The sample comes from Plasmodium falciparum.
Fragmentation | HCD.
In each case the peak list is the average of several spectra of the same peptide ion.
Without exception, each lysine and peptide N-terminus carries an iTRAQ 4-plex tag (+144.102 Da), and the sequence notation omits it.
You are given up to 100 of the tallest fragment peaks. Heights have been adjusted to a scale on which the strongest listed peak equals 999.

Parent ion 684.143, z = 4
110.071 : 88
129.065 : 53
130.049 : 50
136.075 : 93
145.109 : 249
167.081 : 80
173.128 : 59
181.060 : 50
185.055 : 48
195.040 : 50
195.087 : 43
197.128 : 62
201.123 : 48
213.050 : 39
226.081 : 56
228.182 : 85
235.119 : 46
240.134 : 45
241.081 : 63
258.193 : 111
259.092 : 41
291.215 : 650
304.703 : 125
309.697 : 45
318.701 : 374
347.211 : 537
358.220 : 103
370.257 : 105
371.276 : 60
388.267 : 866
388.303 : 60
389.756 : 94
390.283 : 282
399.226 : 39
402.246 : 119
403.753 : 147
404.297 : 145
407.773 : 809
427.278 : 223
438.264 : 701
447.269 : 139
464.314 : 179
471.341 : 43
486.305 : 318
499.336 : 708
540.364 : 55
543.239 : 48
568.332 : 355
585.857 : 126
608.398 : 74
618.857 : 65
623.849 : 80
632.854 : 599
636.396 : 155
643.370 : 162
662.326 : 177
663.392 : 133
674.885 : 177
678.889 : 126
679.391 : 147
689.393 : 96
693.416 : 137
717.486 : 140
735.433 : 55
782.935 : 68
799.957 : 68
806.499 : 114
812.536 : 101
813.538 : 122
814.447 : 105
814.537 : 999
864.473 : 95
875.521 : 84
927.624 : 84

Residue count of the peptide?
The peptide has 21 residues.

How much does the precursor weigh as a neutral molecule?
The expression (m/z − 1.00728) × 4 evaluates to 2732.543 Da.

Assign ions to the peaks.
imm H (110.07), tag ion (145.11), int. LS-CO (173.13), int. HG (195.09), int. LS (201.12), int. EE-H2O (241.08), b(1) (258.19), int. EE (259.09), y(1) (291.22), b(4)-H2O++ (309.70), b(4)++ (318.70), b(5)++ (347.21), y(2)-H2O (370.26), b(2) (371.28), y(2) (388.27), b(6)++ (403.75), y(5)++ (407.77), int. PGK (427.28), b(7)-H2O++ (438.26), b(7)++ (447.27), y(6)++ (464.31), a(3) (471.34), b(3) (499.34), int. LPGK (540.36), b(9)++ (568.33), y(8)++ (585.86), a(4) (608.40), b(10)-H2O++ (623.85), b(10)++ (632.85), b(4) (636.40), y(9)++ (643.37), y(10)++ (678.89), y(10)++ M+1 (679.39), b(11)++ (689.39), b(5) (693.42), y(4) (717.49), y(11)++ (735.43), y(12)++ (799.96), b(6) (806.50), y(5) (814.54), y(13)++ (864.47), b(7)-H2O (875.52), y(6) (927.62)

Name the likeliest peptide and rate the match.
ILQHGLSIEELADNELPGKPK
Posterior probability: 99%

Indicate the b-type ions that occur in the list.
b1, b2, b3, b4, b5, b6, b7, b9, b10 and b11.

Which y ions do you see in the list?
y1, y2, y4, y5, y6, y8, y9, y10, y11, y12 and y13.